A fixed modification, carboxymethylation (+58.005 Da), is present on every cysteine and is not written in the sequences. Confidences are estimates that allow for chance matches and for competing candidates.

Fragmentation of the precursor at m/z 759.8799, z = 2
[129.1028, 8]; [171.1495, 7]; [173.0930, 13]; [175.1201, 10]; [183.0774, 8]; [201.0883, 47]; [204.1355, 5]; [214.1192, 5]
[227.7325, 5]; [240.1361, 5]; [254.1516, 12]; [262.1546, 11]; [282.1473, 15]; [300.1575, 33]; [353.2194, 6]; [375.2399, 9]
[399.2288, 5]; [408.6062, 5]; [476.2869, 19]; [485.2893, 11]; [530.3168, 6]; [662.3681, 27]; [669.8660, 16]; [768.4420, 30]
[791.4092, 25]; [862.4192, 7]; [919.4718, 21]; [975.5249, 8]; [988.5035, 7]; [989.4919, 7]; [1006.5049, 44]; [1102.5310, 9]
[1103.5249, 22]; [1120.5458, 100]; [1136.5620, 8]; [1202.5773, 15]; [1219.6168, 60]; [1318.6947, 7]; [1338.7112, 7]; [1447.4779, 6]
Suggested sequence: EAVVNSQEWTLSR, 99%
Modifications: none
Elemental formula: C65H103N19O23
Bonds covered: 11 of 12
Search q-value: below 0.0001
Species: Mus musculus
Neutral mass: 1517.745 Da
Peak assignments:
y1 175.1201
y2 262.1546
y3 375.2399
y4 476.2869
y5 662.3681
y6 791.4092
y7 919.4718
y8 1006.5049
y9 1120.5458
y10 1219.6168
y11 1318.6947
b2 201.0883
b3 300.1575
b4 399.2288
y8-H2O 988.5035
y8-NH3 989.4919
y9-H2O 1102.5310
y9-NH3 1103.5249
y10-NH3 1202.5773
b2-H2O 183.0774
b3-H2O 282.1473
a2 173.0930
int. VN 214.1192

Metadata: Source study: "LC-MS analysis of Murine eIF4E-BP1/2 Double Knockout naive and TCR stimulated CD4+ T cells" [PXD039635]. Species sampled: Mus musculus. Sample conditions: material: CD4+ T cells. Proteolytic enzyme: trypsin. MS/MS acquired on Orbitrap Fusion.